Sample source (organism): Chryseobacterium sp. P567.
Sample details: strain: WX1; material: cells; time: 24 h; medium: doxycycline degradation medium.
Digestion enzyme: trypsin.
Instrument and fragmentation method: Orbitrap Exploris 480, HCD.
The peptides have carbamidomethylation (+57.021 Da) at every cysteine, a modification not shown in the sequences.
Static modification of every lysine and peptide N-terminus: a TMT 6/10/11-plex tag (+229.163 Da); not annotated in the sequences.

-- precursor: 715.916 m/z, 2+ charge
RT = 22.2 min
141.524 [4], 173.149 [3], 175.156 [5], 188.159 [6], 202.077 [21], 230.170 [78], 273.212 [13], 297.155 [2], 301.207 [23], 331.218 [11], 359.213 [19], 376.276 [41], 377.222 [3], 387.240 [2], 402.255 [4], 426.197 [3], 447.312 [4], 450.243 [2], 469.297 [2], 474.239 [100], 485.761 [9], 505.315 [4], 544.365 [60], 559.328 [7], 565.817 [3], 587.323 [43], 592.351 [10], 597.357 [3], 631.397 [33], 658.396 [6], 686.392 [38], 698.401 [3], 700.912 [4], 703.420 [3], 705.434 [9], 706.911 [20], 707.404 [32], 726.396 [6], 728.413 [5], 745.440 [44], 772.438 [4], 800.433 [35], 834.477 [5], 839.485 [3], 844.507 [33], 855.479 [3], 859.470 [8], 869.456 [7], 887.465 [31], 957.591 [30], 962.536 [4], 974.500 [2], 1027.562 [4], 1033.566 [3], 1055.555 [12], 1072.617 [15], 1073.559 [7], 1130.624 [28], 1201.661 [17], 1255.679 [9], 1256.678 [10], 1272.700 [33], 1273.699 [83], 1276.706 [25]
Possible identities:
1) EDIVNSPAK	0.99
Mods: only the fixed ones; Formula: C57[13C]8H109N13[15N]2O20; Theoretical neutral mass: 1429.8182 Da; Bond coverage: 8 of 8; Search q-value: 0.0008; Order taken from the database: none
Fragment ions:
376.28 y_1 +K
447.31 y_2 +A
544.37 y_3 +P
631.40 y_4 +S
745.44 y_5 +N
844.51 y_6 +V
957.59 y_7 +I
1072.62 y_8 +D
359.21 b_1 +E
474.24 b_2 +D
587.32 b_3 +I
686.39 b_4 +V
800.43 b_5 +N
887.47 b_6 +S
1055.56 b_8 +PA
728.41 y_5-NH3
869.46 b_6-H2O
331.22 a_1
559.33 a_3
658.40 a_4
772.44 a_5
859.47 a_6
1027.56 a_8
706.91 p-H2O++
707.40 p-NH3++
230.17 cleaved tag